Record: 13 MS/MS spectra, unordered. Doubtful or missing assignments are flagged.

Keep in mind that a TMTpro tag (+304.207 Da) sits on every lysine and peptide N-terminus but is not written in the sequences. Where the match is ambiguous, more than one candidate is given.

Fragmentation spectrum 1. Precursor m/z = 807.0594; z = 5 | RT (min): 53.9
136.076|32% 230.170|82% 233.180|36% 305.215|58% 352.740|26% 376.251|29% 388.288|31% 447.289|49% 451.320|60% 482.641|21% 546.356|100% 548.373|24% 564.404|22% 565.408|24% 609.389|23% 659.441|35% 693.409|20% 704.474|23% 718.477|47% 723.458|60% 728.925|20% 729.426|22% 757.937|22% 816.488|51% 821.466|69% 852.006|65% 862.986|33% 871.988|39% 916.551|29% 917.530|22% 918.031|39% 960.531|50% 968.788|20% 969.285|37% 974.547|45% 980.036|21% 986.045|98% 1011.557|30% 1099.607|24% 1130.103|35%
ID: no reliable match

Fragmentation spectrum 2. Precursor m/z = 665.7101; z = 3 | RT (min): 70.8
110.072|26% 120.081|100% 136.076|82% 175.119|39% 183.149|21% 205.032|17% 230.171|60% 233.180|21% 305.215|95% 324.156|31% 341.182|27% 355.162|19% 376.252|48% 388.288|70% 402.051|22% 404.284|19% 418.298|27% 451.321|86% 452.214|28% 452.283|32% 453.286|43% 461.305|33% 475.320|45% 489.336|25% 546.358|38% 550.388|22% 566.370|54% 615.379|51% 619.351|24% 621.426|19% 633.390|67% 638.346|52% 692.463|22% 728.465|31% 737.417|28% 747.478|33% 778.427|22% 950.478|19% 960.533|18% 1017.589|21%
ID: none found

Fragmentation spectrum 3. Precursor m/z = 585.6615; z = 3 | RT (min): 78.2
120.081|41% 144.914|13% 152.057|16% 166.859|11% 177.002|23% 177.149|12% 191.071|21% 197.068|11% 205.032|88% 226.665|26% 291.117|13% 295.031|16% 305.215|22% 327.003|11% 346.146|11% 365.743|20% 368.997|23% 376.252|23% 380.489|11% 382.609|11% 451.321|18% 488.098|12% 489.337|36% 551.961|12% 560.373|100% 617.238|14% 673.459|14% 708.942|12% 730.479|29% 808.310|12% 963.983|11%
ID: no confident match

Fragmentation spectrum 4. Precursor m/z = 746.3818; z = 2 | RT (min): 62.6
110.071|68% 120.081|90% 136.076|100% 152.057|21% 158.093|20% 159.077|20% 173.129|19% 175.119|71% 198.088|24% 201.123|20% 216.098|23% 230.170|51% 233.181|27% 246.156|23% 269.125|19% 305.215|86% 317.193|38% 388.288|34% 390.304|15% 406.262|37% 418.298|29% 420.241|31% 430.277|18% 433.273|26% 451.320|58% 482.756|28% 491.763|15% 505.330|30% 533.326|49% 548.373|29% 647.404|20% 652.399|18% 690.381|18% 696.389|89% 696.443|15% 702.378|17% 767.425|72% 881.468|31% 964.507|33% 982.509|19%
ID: no reliable match

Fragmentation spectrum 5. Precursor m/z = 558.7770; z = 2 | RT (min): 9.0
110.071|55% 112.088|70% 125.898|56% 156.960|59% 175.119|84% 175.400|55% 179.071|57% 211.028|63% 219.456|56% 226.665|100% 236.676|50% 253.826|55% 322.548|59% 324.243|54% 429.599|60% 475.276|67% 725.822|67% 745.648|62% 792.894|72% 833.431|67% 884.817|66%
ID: unknown

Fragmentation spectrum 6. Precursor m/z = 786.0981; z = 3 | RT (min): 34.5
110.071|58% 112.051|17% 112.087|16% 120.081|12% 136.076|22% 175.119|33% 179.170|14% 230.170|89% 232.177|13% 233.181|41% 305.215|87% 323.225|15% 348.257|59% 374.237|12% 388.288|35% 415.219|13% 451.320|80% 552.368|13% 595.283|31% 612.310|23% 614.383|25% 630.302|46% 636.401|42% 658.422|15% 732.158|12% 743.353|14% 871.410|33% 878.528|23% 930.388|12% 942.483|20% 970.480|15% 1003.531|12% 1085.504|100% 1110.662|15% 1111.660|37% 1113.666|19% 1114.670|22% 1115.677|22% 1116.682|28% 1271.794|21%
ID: not identified

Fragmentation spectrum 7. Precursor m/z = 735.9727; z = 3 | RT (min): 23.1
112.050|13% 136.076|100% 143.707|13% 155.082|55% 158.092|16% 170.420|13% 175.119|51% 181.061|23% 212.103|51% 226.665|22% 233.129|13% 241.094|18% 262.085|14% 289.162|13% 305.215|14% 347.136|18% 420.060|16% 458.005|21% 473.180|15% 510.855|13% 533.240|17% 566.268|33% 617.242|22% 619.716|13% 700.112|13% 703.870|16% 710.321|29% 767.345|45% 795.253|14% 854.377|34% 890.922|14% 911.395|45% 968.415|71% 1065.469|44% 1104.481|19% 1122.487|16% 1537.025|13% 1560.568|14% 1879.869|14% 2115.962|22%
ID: no confident match

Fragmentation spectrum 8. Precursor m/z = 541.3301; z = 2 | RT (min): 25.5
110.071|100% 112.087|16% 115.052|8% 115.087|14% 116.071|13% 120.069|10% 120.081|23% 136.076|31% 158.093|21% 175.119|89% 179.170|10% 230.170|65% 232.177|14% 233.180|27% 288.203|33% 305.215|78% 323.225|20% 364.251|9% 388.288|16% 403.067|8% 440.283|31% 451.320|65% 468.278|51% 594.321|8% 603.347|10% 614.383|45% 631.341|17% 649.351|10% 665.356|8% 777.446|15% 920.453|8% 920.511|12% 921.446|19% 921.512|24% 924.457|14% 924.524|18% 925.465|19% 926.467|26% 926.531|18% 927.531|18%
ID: no reliable match

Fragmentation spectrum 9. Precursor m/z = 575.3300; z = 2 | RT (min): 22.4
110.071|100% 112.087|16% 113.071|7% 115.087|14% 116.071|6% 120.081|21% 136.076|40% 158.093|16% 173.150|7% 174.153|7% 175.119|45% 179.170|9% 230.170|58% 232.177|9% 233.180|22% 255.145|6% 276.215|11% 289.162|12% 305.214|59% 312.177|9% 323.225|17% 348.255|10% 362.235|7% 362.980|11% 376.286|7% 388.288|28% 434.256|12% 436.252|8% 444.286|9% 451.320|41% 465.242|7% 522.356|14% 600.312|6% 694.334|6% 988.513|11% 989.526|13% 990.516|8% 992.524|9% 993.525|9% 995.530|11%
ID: no reliable match

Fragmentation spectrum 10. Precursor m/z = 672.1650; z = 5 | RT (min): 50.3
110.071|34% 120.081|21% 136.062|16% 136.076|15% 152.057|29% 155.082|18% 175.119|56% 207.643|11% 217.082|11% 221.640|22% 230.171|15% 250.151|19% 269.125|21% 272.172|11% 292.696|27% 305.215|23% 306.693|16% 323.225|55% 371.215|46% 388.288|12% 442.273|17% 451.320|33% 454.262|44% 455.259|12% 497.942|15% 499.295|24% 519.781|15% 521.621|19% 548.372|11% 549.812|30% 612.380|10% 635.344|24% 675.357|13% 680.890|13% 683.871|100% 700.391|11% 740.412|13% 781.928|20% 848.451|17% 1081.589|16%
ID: none found

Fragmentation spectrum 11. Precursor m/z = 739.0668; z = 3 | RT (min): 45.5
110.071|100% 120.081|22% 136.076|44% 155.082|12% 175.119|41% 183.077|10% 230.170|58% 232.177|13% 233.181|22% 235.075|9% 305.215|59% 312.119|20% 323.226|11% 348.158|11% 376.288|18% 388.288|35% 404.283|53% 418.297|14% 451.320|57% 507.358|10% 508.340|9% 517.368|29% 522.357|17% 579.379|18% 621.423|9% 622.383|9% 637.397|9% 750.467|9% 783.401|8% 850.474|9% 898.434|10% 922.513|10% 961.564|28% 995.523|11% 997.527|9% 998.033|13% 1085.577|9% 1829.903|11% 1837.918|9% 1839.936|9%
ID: no reliable match

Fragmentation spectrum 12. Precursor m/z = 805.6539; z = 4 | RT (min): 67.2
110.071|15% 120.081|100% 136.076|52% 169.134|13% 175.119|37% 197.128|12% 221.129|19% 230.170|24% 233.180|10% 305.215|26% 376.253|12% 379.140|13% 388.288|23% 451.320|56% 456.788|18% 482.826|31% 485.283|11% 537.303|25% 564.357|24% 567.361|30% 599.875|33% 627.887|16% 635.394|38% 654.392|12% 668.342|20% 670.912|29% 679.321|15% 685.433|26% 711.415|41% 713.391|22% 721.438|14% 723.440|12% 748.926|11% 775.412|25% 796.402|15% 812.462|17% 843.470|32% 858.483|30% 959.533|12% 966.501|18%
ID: unidentified

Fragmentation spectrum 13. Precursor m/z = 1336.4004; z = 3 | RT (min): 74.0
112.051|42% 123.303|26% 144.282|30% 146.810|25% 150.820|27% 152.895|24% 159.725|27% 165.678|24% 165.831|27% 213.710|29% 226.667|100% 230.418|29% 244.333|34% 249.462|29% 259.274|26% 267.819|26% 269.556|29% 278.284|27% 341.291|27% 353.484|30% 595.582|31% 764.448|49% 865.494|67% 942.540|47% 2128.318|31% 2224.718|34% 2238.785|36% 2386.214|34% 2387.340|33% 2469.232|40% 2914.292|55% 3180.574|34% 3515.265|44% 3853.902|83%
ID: none found

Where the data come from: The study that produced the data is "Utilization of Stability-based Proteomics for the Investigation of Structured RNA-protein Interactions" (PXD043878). The sample comes from Homo sapiens. Sample details: strain: LNCaP; material: nuclear lysate. Digestion: trypsin. Which instrument and fragmentation? Orbitrap Exploris 480 and HCD.